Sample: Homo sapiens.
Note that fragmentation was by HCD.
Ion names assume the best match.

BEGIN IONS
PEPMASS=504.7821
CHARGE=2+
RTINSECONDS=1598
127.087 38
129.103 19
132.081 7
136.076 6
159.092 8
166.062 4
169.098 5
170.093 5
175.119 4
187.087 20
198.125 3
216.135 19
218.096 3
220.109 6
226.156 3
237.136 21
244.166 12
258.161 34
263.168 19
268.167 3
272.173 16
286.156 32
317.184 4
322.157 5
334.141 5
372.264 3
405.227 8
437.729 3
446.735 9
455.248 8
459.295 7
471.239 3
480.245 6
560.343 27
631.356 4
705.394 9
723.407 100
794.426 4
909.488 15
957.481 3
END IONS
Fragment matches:
- 244.166: y2
- 372.264: y3
- 459.295: y4
- 560.343: y5
- 723.407: y6
- 909.488: y7
- 455.248: y7++
- 286.156: b2
- 129.103: y1-H2O
- 226.156: y2-H2O
- 705.394: y6-H2O
- 446.735: y7-NH3++
- 258.161: a2
- 198.125: SK-H2O internal
- 216.135: SK internal
- 317.184: TSK internal
- 480.245: YTSK internal
- 136.076: immonium Y
- 159.092: immonium W
Peptide: VWYTSKPK
ID confidence: 99%
PTMs: none | Formula: C49H73N11O12 | Error: +5.6 ppm | Protein's organism: Homo sapiens | Neutral mass: 1007.550 Da